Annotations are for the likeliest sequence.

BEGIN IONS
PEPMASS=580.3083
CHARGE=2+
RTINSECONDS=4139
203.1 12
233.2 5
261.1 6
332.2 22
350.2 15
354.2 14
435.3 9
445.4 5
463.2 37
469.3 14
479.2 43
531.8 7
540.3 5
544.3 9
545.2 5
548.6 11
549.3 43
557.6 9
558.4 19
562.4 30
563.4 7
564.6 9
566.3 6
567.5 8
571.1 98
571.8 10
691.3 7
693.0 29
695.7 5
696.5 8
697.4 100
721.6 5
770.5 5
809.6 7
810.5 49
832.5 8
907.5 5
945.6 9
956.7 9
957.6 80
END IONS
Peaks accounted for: y(4) at 469.3 | y(6) +ID at 697.4 | y(7) +I at 810.5 | y(8) +F at 957.6 | y(8)^2+ at 479.2 | b(2) +TT at 203.1 | b(3) +F at 350.2 | b(4) +I at 463.2 | b(6) +ID at 691.3 | y(5)-18 at 566.3 | b(3)-18 at 332.2 | b(4)-18 at 445.4 | b(5)-18 at 558.4 | a(4) at 435.3 | precursor-18^2+ at 571.1
Assignment: TTFIIDEQGK(+8.01)
Probability: 85%
Close rivals: none in contention
Formula: C45[13C]6H82N10[15N]2O18; Precursor error: +0.7 ppm; Explained intensity: 66%; Organism: Staphylococcus aureus; Neutral mass: 1158.602 Da

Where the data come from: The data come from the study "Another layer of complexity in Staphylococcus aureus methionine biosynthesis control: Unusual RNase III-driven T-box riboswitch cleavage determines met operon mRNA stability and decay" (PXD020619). The sample originates from Staphylococcus aureus subsp. aureus str. Newman. Proteolytic enzyme: trypsin. Peptide fragmentation: CID. Fragments were measured at unit resolution, so match them within 0.5 m/z.